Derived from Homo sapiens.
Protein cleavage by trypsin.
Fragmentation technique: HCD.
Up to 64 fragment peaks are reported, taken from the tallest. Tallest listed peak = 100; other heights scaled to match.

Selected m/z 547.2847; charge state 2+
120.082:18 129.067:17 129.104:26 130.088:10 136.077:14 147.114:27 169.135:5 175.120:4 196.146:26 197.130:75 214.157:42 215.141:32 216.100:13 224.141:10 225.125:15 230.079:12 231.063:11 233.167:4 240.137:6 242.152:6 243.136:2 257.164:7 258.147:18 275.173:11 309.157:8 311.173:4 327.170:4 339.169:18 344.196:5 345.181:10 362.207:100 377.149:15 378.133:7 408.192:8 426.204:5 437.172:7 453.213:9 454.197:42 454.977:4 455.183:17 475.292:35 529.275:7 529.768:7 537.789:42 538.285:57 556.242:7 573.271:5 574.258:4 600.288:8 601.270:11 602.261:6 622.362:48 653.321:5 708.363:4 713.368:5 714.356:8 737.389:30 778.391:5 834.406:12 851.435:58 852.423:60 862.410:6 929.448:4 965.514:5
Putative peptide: QIN(deam)DFISQK
Confidence in the match: 0.98
Monoisotopic mass: 1092.5451 Da
Precursor error: +8.9 ppm
Taxon: Homo sapiens
Precursor neutral mass: 1092.555 Da
Stretches of unproven order: Q1-I2
Peak labels:
120.082 → immonium F
129.104 → y1-H2O
130.088 → y1-NH3
147.114 → y1
214.157 → a2
216.100 → int(SQ)
224.141 → b2-H2O
225.125 → b2-NH3
231.063 → int(N(deam)D)
242.152 → b2
257.164 → y2-H2O
258.147 → y2-NH3
275.173 → y2
339.169 → b3-H2O
344.196 → y3-H2O
345.181 → y3-NH3
362.207 → y3
378.133 → int(N(deam)DF)
454.197 → b4-H2O
455.183 → b4-NH3
475.292 → y4
538.285 → prec-H2O²⁺
601.270 → b5-H2O
622.362 → y5
714.356 → b6-H2O
737.389 → y6
834.406 → y7-H2O
852.423 → y7
929.448 → b8-H2O